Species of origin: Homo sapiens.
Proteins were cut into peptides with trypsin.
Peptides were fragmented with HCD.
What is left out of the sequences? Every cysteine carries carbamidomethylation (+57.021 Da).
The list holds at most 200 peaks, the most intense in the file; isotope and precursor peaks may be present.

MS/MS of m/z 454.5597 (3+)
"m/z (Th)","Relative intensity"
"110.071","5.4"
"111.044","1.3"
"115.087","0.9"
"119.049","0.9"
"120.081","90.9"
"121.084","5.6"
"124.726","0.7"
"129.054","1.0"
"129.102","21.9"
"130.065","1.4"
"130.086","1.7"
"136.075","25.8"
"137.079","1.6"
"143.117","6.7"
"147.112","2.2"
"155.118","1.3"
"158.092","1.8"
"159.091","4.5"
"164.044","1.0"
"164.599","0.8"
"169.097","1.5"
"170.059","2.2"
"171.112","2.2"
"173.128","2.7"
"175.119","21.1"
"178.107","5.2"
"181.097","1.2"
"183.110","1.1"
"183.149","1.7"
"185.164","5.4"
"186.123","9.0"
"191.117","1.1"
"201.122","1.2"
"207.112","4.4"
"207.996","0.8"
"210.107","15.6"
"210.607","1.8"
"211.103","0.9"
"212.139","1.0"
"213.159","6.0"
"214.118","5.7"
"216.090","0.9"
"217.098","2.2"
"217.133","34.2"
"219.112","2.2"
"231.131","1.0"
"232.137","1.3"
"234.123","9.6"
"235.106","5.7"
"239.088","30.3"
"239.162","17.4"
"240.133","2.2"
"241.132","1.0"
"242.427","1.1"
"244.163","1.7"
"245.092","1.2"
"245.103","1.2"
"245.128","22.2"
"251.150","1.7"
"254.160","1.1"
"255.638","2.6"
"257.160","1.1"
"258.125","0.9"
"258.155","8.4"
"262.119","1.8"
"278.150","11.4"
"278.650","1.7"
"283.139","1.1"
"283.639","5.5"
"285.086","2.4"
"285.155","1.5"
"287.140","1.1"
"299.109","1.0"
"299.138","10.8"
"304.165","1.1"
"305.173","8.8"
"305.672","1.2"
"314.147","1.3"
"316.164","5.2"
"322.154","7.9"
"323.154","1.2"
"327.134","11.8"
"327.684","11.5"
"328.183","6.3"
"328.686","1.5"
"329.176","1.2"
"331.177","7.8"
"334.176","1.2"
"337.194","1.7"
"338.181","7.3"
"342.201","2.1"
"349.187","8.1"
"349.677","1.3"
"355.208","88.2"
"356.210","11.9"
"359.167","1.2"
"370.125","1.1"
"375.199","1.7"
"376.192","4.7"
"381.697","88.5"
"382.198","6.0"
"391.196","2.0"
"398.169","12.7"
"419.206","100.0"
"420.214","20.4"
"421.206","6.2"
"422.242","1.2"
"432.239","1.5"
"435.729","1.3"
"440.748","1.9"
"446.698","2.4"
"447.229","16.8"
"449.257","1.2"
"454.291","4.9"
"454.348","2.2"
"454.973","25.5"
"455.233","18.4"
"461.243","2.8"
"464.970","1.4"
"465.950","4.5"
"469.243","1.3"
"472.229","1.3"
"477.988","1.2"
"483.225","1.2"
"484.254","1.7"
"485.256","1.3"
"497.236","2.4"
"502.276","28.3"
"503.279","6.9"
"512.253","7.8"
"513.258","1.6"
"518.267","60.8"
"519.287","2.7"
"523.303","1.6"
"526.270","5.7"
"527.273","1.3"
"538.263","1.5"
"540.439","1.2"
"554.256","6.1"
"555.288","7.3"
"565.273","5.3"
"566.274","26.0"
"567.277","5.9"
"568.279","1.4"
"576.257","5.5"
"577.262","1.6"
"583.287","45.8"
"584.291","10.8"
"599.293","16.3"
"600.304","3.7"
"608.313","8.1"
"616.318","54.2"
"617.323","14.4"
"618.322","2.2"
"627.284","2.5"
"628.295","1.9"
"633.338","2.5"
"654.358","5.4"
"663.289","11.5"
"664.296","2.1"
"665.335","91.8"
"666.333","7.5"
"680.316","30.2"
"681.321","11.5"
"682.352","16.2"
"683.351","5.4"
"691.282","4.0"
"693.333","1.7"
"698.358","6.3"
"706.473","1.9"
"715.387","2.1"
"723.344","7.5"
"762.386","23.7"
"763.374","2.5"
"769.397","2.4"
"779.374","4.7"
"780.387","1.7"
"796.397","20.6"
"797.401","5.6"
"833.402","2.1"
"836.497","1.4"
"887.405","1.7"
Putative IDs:
  GKYYAVNFPM[Oxidation]R	99%
PTMs: oxidation on M10
Chemical formula: C63H92N16O16S
Calculated mass: 1360.6598 Da
Bonds covered: 9 of 10
Protein match: Histone deacetylase 2 (HDAC2, Q92769)
Position in protein: 220-230
Precursor neutral mass: 1360.657 Da
Residues the ladder does not order: G1-K2
Matched peaks: F immonium (120.08), F immonium iso1 (121.08), Y immonium (136.08), Y immonium iso1 (137.08), AV-CO internal (143.12), y1-NH3+ (158.09), b2-NH3+ (169.10), AV internal (171.11), y1+ (175.12), y3-CH4SO++ (178.11), b2+ (186.12), YA-CO internal (207.11), y3++ (210.11), y3++ iso1 (210.61), VN internal (214.12), FP-CO internal (217.13), NF-CO internal (234.12), YA internal (235.11), FP internal (245.13), y2-CH4SO+ (258.16), NF internal (262.12), b5-H2O++ (283.14), y4++ (283.64), AVN internal (285.16), YY-CO internal (299.14), y2+ (322.15), y2+ iso1 (323.15), YY internal (327.13), b3-H2O+ (331.18), YAV internal (334.18), b3+ (349.19), y3-CH4SO+ (355.21), y3-CH4SO+ iso1 (356.21), YYA internal (398.17), y3+ (419.21), y3+ iso1 (420.21), a4+ (484.25), YYAV internal (497.24), y4-CH4SO+ (502.28), y4-CH4SO+ iso1 (503.28), b4+ (512.25), b4+ iso1 (513.26), a5+ (555.29), b5-H2O+ (565.27), y4+ (566.27), y4+ iso1 (567.28), y4+ iso2 (568.28), b5+ (583.29), b5+ iso1 (584.29), y5-CH4SO+ (616.32), y5-CH4SO+ iso1 (617.32), y5-CH4SO+ iso2 (618.32), a6+ (654.36), y5-NH3+ (663.29), y5-NH3+ iso1 (664.30), b6-NH3+ (665.34), b6-NH3+ iso1 (666.33), y5+ (680.32), y5+ iso1 (681.32), b6+ (682.35), b6+ iso1 (683.35), y6-CH4SO+ (715.39), b7+ (796.40), b7+ iso1 (797.40), y7-NH3+ (833.40)